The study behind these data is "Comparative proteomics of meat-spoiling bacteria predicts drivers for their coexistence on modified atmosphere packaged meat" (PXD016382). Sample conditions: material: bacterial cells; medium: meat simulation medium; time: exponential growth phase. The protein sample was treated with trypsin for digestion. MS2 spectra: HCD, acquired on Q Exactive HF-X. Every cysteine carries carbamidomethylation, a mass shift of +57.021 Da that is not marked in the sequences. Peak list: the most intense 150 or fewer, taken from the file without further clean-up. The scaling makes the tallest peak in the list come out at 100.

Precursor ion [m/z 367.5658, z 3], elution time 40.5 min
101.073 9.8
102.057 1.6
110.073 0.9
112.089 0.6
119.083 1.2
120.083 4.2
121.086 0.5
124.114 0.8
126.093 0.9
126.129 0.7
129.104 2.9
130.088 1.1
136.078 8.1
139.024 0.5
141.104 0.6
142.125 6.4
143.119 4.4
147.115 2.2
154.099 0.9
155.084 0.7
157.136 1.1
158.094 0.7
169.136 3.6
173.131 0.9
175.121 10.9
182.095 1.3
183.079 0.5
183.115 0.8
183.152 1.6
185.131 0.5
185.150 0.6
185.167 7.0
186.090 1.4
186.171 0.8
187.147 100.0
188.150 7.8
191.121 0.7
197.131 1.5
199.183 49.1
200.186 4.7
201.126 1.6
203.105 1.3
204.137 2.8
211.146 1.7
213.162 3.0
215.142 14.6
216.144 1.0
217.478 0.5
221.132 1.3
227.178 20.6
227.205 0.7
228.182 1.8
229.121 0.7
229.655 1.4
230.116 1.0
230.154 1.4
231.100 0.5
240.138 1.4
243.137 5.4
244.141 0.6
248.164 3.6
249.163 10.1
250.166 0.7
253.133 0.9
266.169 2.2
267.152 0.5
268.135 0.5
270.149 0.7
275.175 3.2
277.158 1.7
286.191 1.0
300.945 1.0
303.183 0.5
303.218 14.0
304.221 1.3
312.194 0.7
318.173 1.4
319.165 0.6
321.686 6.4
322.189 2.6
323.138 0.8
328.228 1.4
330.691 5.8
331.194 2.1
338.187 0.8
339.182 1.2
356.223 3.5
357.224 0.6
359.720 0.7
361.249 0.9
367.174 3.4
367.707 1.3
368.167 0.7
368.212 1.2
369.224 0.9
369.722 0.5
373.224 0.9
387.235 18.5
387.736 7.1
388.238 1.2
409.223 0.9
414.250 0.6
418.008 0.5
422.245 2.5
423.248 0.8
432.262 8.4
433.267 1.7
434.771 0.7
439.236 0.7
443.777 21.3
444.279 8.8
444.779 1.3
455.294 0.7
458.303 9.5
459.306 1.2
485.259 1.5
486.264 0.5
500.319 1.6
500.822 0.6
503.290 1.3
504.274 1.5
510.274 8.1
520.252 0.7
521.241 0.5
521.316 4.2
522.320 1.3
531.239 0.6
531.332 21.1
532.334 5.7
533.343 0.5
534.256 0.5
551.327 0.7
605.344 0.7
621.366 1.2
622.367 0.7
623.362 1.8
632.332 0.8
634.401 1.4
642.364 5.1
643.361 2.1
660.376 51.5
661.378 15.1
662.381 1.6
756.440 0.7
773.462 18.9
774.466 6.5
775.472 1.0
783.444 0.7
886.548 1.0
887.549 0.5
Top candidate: TILLEVEKR
Confidence in the match: almost certain
Precursor mass error: +14.0 ppm | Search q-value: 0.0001 | Protein match: Large ribosomal subunit protein bL25 (rplY, A0AAW9JXA6) | Position in protein: 2-10 | Measured neutral mass: 1099.676 Da | Order taken from the database: none
Peak assignments: 187.147 -> a2 | 660.376 -> y5 | 199.183 -> int. IL-CO | 443.777 -> y7^2+ | 531.332 -> y4 | 227.178 -> int. IL | 773.462 -> y6 | 387.235 -> y6^2+ | 661.378 -> y5 isotope | 215.142 -> b2 | 303.218 -> y2 | 175.121 -> y1 | 444.279 -> y7^2+ isotope | 432.262 -> y3 | 188.150 -> a2 isotope | 387.736 -> y6^2+ isotope | 774.466 -> y6 isotope | 321.686 -> y5-H2O^2+ | 330.691 -> y5^2+ | 532.334 -> y4 isotope | 243.137 -> int. LE | 642.364 -> y5-H2O | 200.186 -> int. IL-CO isotope | 356.223 -> int. LLE | 322.189 -> y5-H2O^2+ isotope | 266.169 -> y4^2+ | 331.194 -> y5^2+ isotope | 228.182 -> int. IL isotope | 433.267 -> y3 isotope | 102.057 -> imm(E) | 201.126 -> int. EV-CO | 500.319 -> y8^2+ | 662.381 -> y5 2nd isotope | 197.131 -> b2-H2O | 328.228 -> b3 | 304.221 -> y2 isotope | 444.779 -> y7^2+ 2nd isotope | 388.238 -> y6^2+ 2nd isotope | 886.548 -> y7 | 216.144 -> b2 isotope | 286.191 -> y2-NH3 | 775.472 -> y6 2nd isotope | 158.094 -> y1-NH3 | 229.121 -> int. EV | 756.440 -> y6-NH3 | 434.771 -> y7-H2O^2+ | 455.294 -> int. LLEV | 244.141 -> int. LE isotope | 500.822 -> y8^2+ isotope | 357.224 -> int. LLE isotope | 112.089 -> imm(R-NH3) | 414.250 -> y3-H2O | 486.264 -> int. EVEK | 533.343 -> y4 2nd isotope | 887.549 -> y7 isotope